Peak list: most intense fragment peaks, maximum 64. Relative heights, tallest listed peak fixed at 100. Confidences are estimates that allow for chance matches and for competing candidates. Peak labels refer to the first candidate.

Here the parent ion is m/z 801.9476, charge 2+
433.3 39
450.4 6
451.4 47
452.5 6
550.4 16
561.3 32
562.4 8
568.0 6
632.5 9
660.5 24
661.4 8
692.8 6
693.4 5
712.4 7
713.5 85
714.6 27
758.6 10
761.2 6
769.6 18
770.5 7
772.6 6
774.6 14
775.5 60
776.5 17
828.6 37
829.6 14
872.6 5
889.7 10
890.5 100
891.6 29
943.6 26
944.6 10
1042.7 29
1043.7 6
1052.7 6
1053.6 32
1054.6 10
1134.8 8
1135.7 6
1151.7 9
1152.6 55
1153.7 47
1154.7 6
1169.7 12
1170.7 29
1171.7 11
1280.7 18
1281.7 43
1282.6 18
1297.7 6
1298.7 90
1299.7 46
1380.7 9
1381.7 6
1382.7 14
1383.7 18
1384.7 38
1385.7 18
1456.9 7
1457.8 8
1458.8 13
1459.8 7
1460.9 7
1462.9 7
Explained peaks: 890.5 -> b5+; 713.5 -> y3+; 775.5 -> b4+; 1152.6 -> b7+; 451.4 -> y1+; 1153.7 -> b7+ iso1; 433.3 -> b1+; 828.6 -> y4+; 561.3 -> b2+; 1053.6 -> b6+; 1170.7 -> y7+; 1042.7 -> y6+; 891.6 -> b5+ iso1; 714.6 -> y3+ iso1; 943.6 -> y5+; 660.5 -> b3+; 776.5 -> b4+ iso1; 550.4 -> y2+; 829.6 -> y4+ iso1; 1171.7 -> y7+ iso1; 1054.6 -> b6+ iso1; 944.6 -> y5+ iso1; 632.5 -> a3+; 562.4 -> b2+ iso1; 661.4 -> b3+ iso1; 1043.7 -> y6+ iso1; 452.5 -> y1+ iso1; 872.6 -> b5-H2O+
Interpretation: [iTRAQ8plex]-QQVDDYVK[iTRAQ8plex] 0.99
Modified residues: an iTRAQ 8-plex tag on the N-terminus and an iTRAQ 8-plex tag on K8; Elemental formula: C57[13C]14H115N17[15N]2O22; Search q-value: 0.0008; Measured neutral mass: 1601.881 Da; Stretches of unproven order: none

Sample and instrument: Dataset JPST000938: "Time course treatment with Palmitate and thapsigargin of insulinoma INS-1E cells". Sample from Rattus rattus. Sample details: material: INS-1E insulinoma cells; strain: INS-1E. Digestion of the proteins employed trypsin. Fragmentation was carried out by CID, with LTQ Orbitrap Velos as the instrument. Fragments were measured at unit resolution, so match them within 0.5 m/z.